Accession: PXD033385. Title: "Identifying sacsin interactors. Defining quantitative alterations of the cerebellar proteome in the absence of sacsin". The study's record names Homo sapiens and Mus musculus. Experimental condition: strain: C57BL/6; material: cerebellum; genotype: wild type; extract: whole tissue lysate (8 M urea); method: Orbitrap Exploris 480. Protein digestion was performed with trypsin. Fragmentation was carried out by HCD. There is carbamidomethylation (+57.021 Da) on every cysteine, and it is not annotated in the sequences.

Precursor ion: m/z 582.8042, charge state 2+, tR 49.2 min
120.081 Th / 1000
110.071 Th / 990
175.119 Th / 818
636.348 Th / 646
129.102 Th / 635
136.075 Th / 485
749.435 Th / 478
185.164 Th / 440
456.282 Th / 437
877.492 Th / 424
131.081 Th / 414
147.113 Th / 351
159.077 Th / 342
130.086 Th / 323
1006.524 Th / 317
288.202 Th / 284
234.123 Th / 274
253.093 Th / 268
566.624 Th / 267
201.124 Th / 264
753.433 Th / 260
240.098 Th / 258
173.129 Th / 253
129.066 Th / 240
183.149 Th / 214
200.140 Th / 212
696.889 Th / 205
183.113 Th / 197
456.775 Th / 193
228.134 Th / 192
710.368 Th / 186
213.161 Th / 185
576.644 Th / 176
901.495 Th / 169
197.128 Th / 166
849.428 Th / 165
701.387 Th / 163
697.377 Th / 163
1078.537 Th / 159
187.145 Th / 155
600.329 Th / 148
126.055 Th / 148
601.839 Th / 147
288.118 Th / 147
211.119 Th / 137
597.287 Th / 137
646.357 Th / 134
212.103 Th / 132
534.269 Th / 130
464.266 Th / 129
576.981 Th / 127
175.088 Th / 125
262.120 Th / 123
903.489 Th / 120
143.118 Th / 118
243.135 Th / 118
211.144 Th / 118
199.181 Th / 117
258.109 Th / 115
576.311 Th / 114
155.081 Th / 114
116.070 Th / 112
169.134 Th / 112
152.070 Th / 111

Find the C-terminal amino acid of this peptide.
R, arginine.

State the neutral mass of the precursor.
1163.594 Da, calculated as (m/z − 1.00728) × 2.

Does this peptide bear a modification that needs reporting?
No reportable modification.

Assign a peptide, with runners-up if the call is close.
SAEQLSNFLR
Estimated confidence: 99%
Lower-ranked matches: none

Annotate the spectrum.
immonium F = 120.08, a2 = 131.08, b2 = 159.08, y1 = 175.12, b3 = 288.12, y2 = 288.20, y5 = 636.35, y6 = 749.44, y7 = 877.49, y8 = 1006.52

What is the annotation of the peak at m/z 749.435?
m/z 749.435 corresponds to y6, i.e. the last 6 residues (LSNFLR), charge 1+.

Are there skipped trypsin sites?
None.